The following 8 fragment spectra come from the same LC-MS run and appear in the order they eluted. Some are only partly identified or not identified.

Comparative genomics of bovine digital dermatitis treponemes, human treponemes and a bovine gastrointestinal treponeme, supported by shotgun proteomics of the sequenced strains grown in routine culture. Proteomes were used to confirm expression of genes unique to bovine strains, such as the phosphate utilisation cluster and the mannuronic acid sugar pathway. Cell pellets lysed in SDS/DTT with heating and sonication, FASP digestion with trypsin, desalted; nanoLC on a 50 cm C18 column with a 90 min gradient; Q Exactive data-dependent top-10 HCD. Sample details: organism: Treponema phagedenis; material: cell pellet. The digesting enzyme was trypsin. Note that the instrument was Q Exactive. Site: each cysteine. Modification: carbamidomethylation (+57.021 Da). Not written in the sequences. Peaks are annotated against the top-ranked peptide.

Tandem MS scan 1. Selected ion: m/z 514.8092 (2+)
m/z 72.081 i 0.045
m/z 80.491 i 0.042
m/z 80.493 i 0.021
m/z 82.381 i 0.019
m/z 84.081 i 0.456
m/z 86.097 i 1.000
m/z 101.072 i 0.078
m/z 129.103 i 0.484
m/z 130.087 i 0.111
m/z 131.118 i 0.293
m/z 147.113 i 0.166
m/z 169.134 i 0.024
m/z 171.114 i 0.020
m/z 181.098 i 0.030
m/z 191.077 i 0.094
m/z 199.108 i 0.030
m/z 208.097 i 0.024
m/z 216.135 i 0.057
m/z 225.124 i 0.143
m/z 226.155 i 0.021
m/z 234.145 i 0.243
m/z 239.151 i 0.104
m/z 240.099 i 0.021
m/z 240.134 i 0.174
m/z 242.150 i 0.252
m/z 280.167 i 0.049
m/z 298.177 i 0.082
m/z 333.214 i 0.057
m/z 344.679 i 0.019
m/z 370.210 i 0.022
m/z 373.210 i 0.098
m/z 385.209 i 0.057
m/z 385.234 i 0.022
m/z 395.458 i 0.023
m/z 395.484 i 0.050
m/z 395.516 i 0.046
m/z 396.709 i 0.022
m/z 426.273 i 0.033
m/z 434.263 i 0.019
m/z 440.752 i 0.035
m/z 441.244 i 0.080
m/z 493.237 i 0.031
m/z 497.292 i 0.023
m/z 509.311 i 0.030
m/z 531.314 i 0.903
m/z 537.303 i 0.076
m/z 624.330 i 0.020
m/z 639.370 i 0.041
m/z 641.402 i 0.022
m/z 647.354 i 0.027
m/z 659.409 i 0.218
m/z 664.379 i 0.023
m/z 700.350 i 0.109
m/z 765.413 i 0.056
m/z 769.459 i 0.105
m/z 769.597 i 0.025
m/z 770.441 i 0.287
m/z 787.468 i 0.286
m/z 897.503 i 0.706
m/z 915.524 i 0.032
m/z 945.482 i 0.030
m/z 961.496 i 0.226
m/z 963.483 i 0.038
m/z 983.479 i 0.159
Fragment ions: 147.113 (y1), 234.145 (y2), 333.214 (y3), 434.263 (y4), 531.314 (y5), 659.409 (y6), 787.468 (y7), 915.524 (y8), 242.150 (b2), 370.210 (b3), 129.103 (y1-H2O), 130.087 (y1-NH3), 216.135 (y2-H2O), 641.402 (y6-H2O), 769.459 (y7-H2O), 770.441 (y7-NH3), 385.234 (y7-H2O^2), 225.124 (b2-NH3), 171.114 (internal PT-CO), 181.098 (internal PT-H2O), 199.108 (internal PT), 226.155 (internal KP), 280.167 (internal PTV-H2O), 298.177 (internal PTV), 385.209 (internal PTVS), 426.273 (internal KPTV), 72.081 (immonium V), 84.081 (immonium K-NH3), 86.097 (immonium L/I), 101.072 (immonium Q)
Suggested sequence: IQQKPTVSK (0.99)
Precursor error: +1.2 ppm

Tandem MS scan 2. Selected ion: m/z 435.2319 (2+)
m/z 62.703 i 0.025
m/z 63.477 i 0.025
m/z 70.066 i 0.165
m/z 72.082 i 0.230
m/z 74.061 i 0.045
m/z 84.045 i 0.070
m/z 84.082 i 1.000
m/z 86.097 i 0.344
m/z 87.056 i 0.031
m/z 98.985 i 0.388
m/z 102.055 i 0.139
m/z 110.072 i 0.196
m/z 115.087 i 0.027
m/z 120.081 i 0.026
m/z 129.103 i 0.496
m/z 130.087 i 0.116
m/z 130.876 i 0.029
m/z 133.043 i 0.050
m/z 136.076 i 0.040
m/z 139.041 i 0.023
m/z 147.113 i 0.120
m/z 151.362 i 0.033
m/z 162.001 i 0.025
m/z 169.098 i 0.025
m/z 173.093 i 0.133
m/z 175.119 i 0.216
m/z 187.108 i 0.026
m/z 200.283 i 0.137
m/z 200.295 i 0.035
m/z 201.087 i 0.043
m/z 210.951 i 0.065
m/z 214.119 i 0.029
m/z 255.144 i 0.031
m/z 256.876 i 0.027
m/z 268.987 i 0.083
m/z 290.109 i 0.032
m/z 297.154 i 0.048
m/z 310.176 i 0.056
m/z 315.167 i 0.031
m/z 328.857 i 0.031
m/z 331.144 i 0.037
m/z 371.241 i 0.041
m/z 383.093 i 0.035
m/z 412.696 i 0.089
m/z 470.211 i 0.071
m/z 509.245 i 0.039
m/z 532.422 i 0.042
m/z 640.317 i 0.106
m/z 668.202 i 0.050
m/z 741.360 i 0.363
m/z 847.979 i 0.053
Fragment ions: 147.113 (y1), 310.176 (y2), 470.211 (y3), 640.317 (y5), 741.360 (y6), 129.103 (y1-H2O), 130.087 (y1-NH3), 331.144 (internal GLC), 74.061 (immonium T), 84.082 (immonium K-NH3), 86.097 (immonium L/I), 133.043 (immonium C(cam)), 136.076 (immonium Y)
Suggested sequence: KTGLCYK (0.50); KTGICYK (0.50)
Mass alone cannot separate the I and L versions.

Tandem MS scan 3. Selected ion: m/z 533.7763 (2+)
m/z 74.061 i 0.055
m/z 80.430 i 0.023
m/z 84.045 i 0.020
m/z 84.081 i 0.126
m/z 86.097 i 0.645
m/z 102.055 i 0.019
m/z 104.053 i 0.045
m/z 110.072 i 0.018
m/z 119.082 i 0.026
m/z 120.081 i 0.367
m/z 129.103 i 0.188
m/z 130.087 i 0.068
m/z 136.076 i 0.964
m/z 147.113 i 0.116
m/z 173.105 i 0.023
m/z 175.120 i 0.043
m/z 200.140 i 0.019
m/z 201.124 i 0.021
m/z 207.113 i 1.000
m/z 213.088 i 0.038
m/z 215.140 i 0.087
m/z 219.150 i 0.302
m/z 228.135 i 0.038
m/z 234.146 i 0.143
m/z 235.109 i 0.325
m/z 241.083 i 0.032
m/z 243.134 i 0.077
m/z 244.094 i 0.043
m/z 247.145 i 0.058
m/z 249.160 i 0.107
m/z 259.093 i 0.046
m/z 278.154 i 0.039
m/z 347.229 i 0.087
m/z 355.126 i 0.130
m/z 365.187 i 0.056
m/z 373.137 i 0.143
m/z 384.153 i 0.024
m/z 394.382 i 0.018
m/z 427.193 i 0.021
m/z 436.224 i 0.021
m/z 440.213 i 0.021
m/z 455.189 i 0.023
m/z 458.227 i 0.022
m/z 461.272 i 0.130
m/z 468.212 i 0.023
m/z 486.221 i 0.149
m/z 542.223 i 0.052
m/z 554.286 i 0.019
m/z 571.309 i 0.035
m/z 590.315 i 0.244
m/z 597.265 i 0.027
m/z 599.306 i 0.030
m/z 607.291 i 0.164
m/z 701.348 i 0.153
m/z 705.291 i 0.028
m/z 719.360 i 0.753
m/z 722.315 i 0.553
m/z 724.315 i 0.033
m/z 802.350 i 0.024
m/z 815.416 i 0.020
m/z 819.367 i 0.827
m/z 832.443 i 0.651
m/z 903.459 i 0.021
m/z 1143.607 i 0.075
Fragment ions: 147.113 (y1), 234.146 (y2), 347.229 (y3), 461.272 (y4), 590.315 (y5), 719.360 (y6), 832.443 (y7), 235.109 (b2), 129.103 (y1-H2O), 130.087 (y1-NH3), 701.348 (y6-H2O), 815.416 (y7-NH3), 207.113 (a2), 200.140 (internal NL-CO), 201.124 (internal LS), 215.140 (internal IE-CO), 228.135 (internal NL), 241.083 (internal EE-H2O), 243.134 (internal IE), 244.094 (internal EN), 259.093 (internal EE), 355.126 (internal EEN-H2O), 373.137 (internal EEN), 486.221 (internal IEEN), 84.045 (immonium E-H2O), 84.081 (immonium K-NH3), 86.097 (immonium L/I), 102.055 (immonium E), 136.076 (immonium Y)
Suggested sequence: AYIEENLSK (0.99)
Precursor error: +3.6 ppm

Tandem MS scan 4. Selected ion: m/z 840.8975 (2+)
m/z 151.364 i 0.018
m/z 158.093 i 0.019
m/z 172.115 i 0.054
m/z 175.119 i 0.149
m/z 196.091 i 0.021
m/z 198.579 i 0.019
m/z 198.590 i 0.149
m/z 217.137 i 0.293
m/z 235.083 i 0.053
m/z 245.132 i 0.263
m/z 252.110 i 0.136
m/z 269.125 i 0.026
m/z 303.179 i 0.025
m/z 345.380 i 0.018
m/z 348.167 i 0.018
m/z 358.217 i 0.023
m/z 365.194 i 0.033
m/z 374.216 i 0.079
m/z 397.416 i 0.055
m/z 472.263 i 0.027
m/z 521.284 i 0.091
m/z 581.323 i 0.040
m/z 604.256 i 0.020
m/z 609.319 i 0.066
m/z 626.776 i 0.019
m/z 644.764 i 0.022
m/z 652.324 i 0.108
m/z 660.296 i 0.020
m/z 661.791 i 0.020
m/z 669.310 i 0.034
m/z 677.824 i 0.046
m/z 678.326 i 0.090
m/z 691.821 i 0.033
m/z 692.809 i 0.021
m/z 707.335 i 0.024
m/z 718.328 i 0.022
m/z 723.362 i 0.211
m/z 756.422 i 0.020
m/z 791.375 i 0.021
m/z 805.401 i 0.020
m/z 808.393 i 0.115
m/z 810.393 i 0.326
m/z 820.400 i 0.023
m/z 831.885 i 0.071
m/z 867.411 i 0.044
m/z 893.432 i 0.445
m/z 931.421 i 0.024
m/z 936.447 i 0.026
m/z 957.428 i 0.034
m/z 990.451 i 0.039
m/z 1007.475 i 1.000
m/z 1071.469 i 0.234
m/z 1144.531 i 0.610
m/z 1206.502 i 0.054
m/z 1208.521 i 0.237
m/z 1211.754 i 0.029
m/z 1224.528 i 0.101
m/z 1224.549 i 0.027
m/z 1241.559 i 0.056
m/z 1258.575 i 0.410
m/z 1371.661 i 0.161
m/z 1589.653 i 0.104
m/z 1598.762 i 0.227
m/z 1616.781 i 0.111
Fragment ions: 175.119 (y1), 303.179 (y2), 374.216 (y3), 521.284 (y4), 652.324 (y5), 810.393 (y7), 1071.469 (y9), 1208.521 (y10), 661.791 (y11^2), 718.328 (y12^2), 245.132 (b2), 358.217 (b3), 472.263 (b4), 609.319 (b5), 723.362 (b6), 957.428 (b8), 158.093 (y1-NH3), 893.432 (y8-CH4SO), 1007.475 (y9-CH4SO), 1144.531 (y10-CH4SO), 1258.575 (y11-CH4SO), 1371.661 (y12-CH4SO), 217.137 (a2), 581.323 (a5), 808.393 (p-CH4SO^2), 831.885 (p-NH3^2), 365.194 (internal INH)
Suggested sequence: MIINHNM[+15.9949]SAMFAQR isolated at M+1 (0.90)

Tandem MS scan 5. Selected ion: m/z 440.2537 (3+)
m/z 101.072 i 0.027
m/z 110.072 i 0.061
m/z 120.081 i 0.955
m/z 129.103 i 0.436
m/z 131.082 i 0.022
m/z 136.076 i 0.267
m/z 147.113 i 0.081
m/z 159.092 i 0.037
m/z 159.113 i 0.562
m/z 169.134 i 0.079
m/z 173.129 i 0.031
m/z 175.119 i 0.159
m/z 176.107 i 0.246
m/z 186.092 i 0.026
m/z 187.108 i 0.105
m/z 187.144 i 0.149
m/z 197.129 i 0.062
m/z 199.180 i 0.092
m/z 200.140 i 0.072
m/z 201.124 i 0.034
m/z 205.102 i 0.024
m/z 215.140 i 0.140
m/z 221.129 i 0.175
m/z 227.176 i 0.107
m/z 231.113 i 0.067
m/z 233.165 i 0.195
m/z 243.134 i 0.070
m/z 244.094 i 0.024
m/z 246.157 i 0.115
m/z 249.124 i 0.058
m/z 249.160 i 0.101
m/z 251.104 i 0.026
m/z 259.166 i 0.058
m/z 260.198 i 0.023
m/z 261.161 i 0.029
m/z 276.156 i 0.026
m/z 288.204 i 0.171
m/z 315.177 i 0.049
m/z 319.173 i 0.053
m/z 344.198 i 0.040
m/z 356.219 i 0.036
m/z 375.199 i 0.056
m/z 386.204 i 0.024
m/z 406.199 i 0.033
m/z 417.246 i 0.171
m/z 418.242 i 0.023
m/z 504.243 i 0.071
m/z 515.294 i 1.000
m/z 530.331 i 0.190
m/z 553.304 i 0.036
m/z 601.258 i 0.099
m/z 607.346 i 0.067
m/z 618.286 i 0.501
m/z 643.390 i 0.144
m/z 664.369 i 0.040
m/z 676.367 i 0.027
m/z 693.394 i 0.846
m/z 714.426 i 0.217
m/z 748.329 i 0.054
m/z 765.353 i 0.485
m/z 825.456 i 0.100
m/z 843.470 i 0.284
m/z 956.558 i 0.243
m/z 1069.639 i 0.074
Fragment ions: 175.119 (y1), 319.173 (y3), 418.242 (y4), 515.294 (y5), 643.390 (y6), 714.426 (y7), 843.470 (y8), 956.558 (y9), 1069.639 (y10), 249.124 (b2), 825.456 (y8-H2O), 231.113 (b2-H2O), 344.198 (b3-H2O), 221.129 (a2), 356.219 (internal LLE), 120.081 (immonium F)
Suggested sequence: FTLLEAKPVSGR isolated at M+1 (0.90)

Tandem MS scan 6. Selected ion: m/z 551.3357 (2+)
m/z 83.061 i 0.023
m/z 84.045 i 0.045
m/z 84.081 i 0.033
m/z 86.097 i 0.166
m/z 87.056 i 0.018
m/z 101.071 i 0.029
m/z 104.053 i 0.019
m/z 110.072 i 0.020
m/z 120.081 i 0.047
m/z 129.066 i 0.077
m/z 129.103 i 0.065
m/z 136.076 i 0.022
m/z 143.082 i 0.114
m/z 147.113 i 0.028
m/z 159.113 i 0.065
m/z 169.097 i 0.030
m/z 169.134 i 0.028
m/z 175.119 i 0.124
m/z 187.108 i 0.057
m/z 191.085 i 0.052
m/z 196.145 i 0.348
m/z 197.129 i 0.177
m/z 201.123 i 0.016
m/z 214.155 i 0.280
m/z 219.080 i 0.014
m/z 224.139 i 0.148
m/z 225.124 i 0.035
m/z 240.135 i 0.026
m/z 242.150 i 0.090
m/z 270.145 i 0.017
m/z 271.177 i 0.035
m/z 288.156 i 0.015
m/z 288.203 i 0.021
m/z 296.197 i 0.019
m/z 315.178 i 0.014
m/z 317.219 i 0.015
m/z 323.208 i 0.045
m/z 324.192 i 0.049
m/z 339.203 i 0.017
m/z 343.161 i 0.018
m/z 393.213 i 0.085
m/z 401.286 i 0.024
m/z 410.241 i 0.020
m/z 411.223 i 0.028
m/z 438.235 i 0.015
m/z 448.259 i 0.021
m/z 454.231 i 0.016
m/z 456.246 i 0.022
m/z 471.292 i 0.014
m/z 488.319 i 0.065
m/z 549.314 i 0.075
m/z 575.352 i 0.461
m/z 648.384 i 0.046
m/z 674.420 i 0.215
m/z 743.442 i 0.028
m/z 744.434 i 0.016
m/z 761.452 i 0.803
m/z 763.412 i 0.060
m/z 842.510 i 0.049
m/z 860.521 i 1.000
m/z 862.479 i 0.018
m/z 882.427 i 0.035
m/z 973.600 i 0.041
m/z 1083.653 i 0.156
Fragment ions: 175.119 (y1), 288.203 (y2), 401.286 (y3), 488.319 (y4), 575.352 (y5), 674.420 (y6), 761.452 (y7), 860.521 (y8), 973.600 (y9), 242.150 (b2), 271.177 (y2-NH3), 471.292 (y4-NH3), 743.442 (y7-H2O), 842.510 (y8-H2O), 224.139 (b2-H2O), 225.124 (b2-NH3), 323.208 (b3-H2O), 324.192 (b3-NH3), 410.241 (b4-H2O), 411.223 (b4-NH3), 101.071 (a1), 214.155 (a2), 159.113 (internal VS-CO), 169.097 (internal VS-H2O), 187.108 (internal VS), 201.123 (internal SI), 270.145 (internal SSI-H2O), 288.156 (internal SSI), 84.045 (immonium Q-NH3), 86.097 (immonium L/I)
Suggested sequence: QIVSVSSIIR (0.99)
Precursor error: +1.4 ppm

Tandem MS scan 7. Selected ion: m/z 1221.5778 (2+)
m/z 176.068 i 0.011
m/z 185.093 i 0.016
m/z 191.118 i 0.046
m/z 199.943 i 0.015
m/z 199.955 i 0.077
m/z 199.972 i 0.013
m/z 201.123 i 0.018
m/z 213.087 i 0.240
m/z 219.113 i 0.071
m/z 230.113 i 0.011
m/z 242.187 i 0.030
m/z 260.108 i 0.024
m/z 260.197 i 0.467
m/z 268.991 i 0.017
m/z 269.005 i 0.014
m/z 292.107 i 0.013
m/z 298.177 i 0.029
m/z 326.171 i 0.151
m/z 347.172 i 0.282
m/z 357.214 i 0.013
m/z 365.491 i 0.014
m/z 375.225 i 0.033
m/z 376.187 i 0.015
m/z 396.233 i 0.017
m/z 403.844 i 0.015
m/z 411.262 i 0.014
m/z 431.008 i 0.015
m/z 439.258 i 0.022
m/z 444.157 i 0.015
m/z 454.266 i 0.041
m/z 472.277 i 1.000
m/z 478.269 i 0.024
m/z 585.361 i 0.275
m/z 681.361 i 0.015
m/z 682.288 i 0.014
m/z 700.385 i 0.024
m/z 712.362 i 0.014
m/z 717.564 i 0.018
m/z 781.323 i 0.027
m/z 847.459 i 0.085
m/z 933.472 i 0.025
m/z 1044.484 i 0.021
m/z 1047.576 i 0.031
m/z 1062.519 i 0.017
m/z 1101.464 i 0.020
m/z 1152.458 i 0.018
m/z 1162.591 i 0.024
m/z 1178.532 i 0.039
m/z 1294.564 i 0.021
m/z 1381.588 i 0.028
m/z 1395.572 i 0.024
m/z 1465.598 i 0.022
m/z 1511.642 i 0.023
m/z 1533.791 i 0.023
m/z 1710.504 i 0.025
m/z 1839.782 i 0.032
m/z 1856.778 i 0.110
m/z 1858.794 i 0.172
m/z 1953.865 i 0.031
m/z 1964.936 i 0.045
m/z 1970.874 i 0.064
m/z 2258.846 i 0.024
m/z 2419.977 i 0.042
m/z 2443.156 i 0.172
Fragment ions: 260.197 (y2), 375.225 (y3), 472.277 (y4), 585.361 (y5), 700.385 (y6), 847.459 (y7), 1047.576 (y9), 1162.591 (y10), 1533.791 (y13), 1964.936 (y17), 219.113 (b2), 347.172 (b3), 781.323 (b7), 1152.458 (b10), 1395.572 (b12), 1970.874 (b17), 242.187 (y2-H2O), 357.214 (y3-H2O), 454.266 (y4-H2O), 1465.598 (b13-NH3), 1839.782 (b16-H2O), 1953.865 (b17-NH3), 191.118 (a2), 185.093 (internal PD-CO), 201.123 (internal SI), 213.087 (internal PD), 230.113 (internal TQ), 260.108 (internal QM), 326.171 (internal DIP), 376.187 (internal IFD), 439.258 (internal IPDI)
Suggested sequence: FAQMSDTQENKDSIFDIPDIK (0.99)
Precursor error: -0.4 ppm

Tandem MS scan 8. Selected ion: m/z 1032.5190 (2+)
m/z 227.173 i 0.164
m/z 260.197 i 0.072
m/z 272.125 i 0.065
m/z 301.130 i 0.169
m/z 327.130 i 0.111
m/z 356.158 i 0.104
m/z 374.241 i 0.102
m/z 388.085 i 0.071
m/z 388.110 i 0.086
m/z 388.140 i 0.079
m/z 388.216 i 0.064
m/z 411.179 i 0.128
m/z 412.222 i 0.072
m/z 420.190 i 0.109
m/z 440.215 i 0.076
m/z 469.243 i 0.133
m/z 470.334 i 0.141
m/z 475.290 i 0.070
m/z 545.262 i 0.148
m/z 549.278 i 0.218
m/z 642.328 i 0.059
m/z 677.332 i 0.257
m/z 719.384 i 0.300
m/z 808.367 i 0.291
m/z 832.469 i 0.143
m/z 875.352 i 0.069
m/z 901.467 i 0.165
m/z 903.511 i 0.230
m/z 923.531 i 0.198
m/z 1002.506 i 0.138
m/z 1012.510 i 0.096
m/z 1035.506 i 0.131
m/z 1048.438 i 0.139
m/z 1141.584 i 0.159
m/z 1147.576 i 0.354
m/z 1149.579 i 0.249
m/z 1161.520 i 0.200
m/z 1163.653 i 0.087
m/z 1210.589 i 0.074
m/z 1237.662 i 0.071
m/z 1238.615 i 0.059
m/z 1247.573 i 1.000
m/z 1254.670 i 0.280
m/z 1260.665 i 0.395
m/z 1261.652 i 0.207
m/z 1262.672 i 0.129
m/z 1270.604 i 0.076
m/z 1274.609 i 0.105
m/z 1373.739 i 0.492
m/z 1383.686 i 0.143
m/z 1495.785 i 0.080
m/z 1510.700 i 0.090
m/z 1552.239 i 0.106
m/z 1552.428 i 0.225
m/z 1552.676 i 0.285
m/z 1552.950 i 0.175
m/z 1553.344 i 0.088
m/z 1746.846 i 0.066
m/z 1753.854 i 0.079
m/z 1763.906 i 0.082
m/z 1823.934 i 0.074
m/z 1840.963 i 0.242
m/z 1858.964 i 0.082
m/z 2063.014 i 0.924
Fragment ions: 260.197 (y2), 374.241 (y3), 475.290 (y4), 903.511 (y8), 1163.653 (y10), 1763.906 (y15), 301.130 (b2), 1048.438 (b8), 1161.520 (b9), 1274.609 (b10), 1260.665 (y11-H2O), 1261.652 (y11-NH3), 411.179 (b3-H2O)
Suggested sequence: HYQEDLDFLLSDLTNLK (0.99)
Precursor error: +1.1 ppm